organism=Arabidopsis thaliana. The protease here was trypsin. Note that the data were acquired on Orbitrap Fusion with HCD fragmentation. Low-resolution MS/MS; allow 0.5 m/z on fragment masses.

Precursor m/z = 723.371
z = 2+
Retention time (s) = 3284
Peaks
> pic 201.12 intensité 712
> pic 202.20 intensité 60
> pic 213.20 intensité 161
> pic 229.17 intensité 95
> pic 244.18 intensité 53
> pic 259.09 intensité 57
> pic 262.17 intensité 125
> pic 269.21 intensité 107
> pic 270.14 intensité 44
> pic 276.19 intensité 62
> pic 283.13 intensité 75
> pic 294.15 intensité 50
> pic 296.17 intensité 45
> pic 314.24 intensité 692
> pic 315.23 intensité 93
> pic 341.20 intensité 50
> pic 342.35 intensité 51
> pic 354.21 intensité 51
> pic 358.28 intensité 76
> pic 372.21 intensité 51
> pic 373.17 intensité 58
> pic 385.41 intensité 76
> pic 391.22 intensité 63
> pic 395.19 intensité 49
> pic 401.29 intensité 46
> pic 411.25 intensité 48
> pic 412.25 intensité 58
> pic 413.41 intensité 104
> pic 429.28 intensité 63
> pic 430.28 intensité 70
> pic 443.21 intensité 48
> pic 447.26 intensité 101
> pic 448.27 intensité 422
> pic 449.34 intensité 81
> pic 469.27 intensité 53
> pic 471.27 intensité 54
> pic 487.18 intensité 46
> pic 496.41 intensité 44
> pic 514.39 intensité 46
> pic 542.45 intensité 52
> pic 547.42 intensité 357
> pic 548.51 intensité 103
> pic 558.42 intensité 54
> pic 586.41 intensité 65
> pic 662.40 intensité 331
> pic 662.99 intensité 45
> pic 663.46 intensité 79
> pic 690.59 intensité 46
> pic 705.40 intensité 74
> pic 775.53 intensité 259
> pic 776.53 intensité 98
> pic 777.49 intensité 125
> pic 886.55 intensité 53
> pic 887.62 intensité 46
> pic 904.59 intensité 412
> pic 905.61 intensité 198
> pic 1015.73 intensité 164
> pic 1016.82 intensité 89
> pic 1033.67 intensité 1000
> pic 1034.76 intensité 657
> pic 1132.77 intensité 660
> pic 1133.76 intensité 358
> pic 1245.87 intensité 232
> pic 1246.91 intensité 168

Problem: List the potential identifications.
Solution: SLLVEEIDVGEDK [0.99]

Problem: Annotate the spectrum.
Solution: y9 (1033.67); b2 (201.12); b3 (314.24); y10 (1132.77); y9 isotope (1034.76); y4 (448.27); y8 (904.59); y10 isotope (1133.76); y5 (547.42); y6 (662.40); y7 (775.53); y11 (1245.87); y8 isotope (905.61); y11 isotope (1246.91); y9-H2O (1015.73); y2 (262.17); b4 (413.41); y5 isotope (548.51); y7 isotope (776.53); y9-H2O isotope (1016.82); y4 isotope (449.34); a4 (385.41); y4-H2O (430.28); y3 (391.22); y8-H2O (886.55); y2-H2O (244.18); b5 (542.45); a5 (514.39)

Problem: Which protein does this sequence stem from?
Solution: Nucleic acid-binding, OB-fold-like protein (At2g40660, Q93VB0), residues 250 to 262; it is shared, with other genes numbering 4.

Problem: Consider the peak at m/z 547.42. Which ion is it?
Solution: Ion: y5. m/z: 547.42. Corresponds to the last 5 residues (VGEDK), charge 1+.